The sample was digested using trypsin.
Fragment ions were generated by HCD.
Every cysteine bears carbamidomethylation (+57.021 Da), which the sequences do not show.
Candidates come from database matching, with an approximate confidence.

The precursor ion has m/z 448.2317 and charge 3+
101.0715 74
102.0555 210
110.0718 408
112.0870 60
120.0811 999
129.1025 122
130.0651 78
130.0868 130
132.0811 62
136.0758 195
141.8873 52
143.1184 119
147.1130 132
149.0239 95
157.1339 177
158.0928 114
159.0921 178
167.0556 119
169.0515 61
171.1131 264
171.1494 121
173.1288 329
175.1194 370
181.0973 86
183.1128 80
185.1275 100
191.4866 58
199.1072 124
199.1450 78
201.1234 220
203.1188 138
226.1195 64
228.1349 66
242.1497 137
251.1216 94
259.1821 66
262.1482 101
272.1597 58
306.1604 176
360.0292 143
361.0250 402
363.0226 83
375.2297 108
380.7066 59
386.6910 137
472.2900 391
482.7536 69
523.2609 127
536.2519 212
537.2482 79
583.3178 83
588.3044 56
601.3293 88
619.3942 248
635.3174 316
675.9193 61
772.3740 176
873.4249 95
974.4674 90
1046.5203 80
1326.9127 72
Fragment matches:
175.1194 → y1
306.1604 → y2
536.2519 → y4
635.3174 → y5
772.3740 → y6
386.6910 → y6++
873.4249 → y7
974.4674 → y8
523.2609 → y9++
199.1072 → b2
158.0928 → y1-NH3
181.0973 → b2-H2O
171.1131 → a2
272.1597 → int(TVA)
102.0555 → Imm-E
110.0718 → Imm-H
112.0870 → Imm-R-NH3
Leading candidate: PTVATTHVTEMR (prob. 99%)
PTMs: none | Molecular formula: C56H95N17O19S | Mass error: +1.6 ppm | Share of listed intensity explained: 33% | Bonds covered: 9 of 11 | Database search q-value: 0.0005 | Measured neutral mass: 1341.673 Da | Cleavage: one end was not made by the enzyme | Order not shown by the fragments: P1-T2, T9-E10